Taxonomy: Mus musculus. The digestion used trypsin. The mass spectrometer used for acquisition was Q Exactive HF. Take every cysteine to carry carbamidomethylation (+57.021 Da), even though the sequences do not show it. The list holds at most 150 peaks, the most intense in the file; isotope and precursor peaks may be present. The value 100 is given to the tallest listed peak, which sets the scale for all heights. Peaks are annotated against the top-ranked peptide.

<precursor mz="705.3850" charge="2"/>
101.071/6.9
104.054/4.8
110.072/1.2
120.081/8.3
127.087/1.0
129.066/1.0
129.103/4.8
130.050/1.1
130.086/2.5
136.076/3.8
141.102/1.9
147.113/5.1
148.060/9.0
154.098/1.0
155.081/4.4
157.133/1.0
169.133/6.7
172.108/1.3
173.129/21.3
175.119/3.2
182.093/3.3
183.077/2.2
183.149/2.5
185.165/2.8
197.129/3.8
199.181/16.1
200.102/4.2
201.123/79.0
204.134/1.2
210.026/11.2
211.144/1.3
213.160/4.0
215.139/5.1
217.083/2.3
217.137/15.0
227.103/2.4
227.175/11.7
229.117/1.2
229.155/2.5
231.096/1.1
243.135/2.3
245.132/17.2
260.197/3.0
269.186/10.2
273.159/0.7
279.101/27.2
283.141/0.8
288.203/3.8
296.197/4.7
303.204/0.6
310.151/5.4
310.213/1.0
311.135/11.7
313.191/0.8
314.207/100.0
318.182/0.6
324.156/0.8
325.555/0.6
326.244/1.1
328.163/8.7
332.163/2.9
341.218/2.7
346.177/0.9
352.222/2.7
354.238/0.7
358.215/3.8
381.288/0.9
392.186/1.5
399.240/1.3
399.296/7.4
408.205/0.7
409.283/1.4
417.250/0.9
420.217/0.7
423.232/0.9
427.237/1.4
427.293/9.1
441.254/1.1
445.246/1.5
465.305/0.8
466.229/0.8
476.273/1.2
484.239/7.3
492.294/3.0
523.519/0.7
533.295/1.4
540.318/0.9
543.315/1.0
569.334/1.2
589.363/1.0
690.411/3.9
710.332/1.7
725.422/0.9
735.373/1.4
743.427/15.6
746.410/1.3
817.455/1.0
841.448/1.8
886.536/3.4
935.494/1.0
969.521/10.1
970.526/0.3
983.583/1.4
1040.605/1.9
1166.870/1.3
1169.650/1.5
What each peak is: y1 = 147.113 | y2 = 260.197 | y4 = 476.273 | y5 = 533.295 | y7 = 743.427 | y9 = 969.521 | b2 = 200.102 | b3 = 328.163 | b4 = 441.254 | y1-H2O = 129.103 | y1-NH3 = 130.086 | y7-H2O = 725.422 | b2-H2O = 182.093 | b2-NH3 = 183.077 | b3-H2O = 310.151 | b3-NH3 = 311.135 | b4-H2O = 423.232 | a1 = 101.071 | a2 = 172.108 | y9 13C = 970.526
What it could be:
  QAQLPEPLGTDIK (0.90)
Modifications: none; Theoretical neutral mass: 1408.7562 Da; Share of listed intensity explained: 16%; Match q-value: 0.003; Protein's organism: Mus musculus; Residues the ladder does not order: Q1-A2, P5-E6, P7-L8, T10-D11